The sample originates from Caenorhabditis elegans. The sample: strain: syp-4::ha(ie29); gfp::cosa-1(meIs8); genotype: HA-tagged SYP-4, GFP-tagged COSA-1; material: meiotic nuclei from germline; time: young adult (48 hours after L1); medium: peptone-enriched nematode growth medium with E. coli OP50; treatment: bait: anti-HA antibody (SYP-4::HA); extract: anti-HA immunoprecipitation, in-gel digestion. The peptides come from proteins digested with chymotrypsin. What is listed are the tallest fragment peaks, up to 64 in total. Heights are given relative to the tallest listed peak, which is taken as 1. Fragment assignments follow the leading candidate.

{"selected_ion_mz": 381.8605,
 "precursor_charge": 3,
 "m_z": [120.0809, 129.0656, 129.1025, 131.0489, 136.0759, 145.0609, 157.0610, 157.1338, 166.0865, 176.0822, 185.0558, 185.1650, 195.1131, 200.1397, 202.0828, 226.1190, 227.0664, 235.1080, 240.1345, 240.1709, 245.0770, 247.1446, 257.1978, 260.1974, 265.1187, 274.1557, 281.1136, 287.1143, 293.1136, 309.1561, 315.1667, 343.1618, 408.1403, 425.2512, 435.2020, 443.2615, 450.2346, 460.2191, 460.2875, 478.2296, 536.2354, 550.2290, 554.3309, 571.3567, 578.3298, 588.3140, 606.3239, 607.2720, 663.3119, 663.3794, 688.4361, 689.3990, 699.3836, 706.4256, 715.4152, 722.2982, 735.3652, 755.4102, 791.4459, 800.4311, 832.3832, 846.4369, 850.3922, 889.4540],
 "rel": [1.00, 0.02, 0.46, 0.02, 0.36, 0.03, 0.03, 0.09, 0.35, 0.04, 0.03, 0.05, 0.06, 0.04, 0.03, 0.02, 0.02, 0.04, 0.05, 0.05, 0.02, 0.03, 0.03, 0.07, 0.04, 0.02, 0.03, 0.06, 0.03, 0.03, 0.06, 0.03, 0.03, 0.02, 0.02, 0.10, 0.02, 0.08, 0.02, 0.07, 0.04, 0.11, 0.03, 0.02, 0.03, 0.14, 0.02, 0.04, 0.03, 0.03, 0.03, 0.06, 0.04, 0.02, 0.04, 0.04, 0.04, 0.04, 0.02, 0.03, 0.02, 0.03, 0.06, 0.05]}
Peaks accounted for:
  120.0809 imm(F)
  129.1025 b2^2+
  136.0759 imm(Y)
  166.0865 y1
  227.0664 int(ED-18)
  240.1709 b2-17
  245.0770 int(ED)
  257.1978 b2
  265.1187 int(YE-28)
  281.1136 y2
  293.1136 int(YE)
  315.1667 int(KGE)
  408.1403 int(YED)
  425.2512 b4-18
  443.2615 b4
  478.2296 int(GEKY)
  536.2354 int(KYED)
  554.3309 b5-17
  571.3567 b5
  846.4369 b7-17
Top candidate: KKGEKYEDF
Chance of being right: 99%
Modified residues: none | Calculated monoisotopic mass: 1142.5608 Da | Cleavages seen: 5 of 8 | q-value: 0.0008 | From protein: Small ribosomal subunit protein mS31 (mrps-31, Q09261) | Position in protein: 241-249 | Precursor neutral mass: 1142.560 Da | Stretches of unproven order: G3-E4, Y6-E7